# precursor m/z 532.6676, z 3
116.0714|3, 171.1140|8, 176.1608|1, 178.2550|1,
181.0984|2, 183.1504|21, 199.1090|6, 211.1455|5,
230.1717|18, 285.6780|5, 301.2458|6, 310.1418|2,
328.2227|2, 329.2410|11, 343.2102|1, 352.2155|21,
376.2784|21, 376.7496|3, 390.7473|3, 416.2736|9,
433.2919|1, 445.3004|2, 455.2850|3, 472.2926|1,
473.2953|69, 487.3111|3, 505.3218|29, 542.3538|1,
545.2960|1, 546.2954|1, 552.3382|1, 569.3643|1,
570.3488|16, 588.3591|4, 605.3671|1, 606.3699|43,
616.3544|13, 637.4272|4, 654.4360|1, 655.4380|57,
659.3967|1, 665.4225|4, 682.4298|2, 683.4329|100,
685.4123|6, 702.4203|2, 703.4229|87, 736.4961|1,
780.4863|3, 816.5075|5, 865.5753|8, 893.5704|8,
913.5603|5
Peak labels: 376.28: y1 +K[+229.1629]; 505.32: y2 +E; 606.37: y3 +T; 703.42: y4 +P; 352.22: y4++; 816.51: y5 +L; 913.56: y6 +P; 329.24: b1 +[+229.1629]-V; 416.27: b2 +S; 473.30: b3 +G; 570.35: b4 +P; 683.43: b5 +I; 780.49: b6 +P; 893.57: b7 +L; 487.31: y2-H2O; 588.36: y3-H2O; 685.41: y4-H2O; 343.21: y4-H2O++; 455.29: b3-H2O; 552.34: b4-H2O; 665.42: b5-H2O; 301.25: a1; 445.30: a3; 542.35: a4; 655.44: a5; 865.58: a7; 171.11: PT-CO internal; 181.10: PT-H2O internal; 183.15: PI-CO internal; 199.11: PT internal; 211.15: PI internal; 230.17: intact tag
Potential peptides:
1. [+229.1629]-VSGPIPLPTEK[+229.1629] (secure)
PTMs: a TMT 6/10/11-plex tag on the N-terminus and a TMT 6/10/11-plex tag on K11 | Formula: C68[13C]8H128N14[15N]2O20 | Precursor mass error: +6.9 ppm | Share of listed intensity explained: 92% | Backbone bonds with an ion: 10 of 10 | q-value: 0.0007 | Source protein: Small ribosomal subunit protein uS10 (rpsJ, B8G1W5) | Residues: 36-46 | Taxon: Desulfitobacterium hafniense | Order taken from the database: none

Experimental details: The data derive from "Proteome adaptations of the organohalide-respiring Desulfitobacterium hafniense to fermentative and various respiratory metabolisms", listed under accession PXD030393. Sample origin: Desulfitobacterium hafniense DCB-2. enzyme=trypsin. Instrument = Orbitrap Fusion Lumos; fragmentation = HCD.